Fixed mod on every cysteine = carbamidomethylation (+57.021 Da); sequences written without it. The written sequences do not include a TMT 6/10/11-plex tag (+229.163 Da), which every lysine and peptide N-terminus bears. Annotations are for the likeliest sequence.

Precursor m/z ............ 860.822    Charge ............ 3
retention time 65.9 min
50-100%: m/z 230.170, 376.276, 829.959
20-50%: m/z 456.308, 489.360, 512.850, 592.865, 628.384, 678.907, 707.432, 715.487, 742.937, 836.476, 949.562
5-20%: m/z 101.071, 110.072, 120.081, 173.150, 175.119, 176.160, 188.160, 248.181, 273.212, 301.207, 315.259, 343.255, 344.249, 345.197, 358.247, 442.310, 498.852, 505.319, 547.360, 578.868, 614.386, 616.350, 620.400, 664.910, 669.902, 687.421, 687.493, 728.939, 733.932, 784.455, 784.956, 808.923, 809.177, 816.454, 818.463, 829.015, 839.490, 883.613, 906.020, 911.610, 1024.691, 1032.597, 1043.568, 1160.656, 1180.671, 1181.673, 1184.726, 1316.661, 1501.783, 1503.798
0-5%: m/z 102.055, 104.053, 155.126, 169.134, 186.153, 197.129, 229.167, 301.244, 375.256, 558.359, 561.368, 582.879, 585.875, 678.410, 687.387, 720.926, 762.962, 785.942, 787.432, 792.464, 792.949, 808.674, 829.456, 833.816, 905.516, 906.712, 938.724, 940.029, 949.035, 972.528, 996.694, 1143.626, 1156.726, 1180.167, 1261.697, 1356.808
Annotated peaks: 376.28 is y_1 +K, 489.36 is y_2 +I, 620.40 is y_3 +M, 707.43 is y_4 +S, 836.48 is y_5 +E, 949.56 is y_6 +L, 301.21 is b_1 +A, 715.49 is b_3 +GK, 358.25 is b_3++, 911.61 is b_5 +PV, 456.31 is b_5++, 1024.69 is b_6 +I, 512.85 is b_6++, 1184.73 is b_7 +C, 592.87 is b_7++, 628.38 is b_8++ +A, 1356.81 is b_9 +T, 678.91 is b_9++, 742.94 is b_10++ +Q, 816.45 is b_11++ +M[Oxidation], 818.46 is y_5-H2O, 1032.60 is y_7-CH4SO, 1160.66 is y_8-CH4SO, 1261.70 is y_9-CH4SO, 669.90 is b_9-H2O++, 733.93 is b_10-H2O++, 972.53 is b_14-NH3++, 273.21 is a_1, 687.49 is a_3, 883.61 is a_5, 996.69 is a_6, 1156.73 is a_7, 839.49 is precursor-CH4SO+++, 169.13 is int(PV-CO), 197.13 is int(PV), 101.07 is imm Q, 102.06 is imm E, 104.05 is imm M, 230.17 is whole tag
Hits:
1. AGKPVICATQM[Oxidation]LESMIK [99%]
Modified residues: oxidation on M11 | Formula: C104[13C]12H201N24[15N]3O31S3 | Explained intensity: 59% | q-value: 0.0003 | Precursor neutral mass: 2579.444 Da

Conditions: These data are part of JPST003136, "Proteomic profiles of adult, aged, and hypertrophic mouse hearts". The sample originates from Mus musculus. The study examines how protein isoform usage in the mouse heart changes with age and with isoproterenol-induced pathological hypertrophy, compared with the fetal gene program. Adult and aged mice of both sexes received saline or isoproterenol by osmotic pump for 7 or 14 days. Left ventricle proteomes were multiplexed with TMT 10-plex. Conditions of this sample: strain: C57BL/6J; material: heart left ventricle. The digesting enzyme was trypsin. How were the spectra acquired? On Q Exactive, using HCD.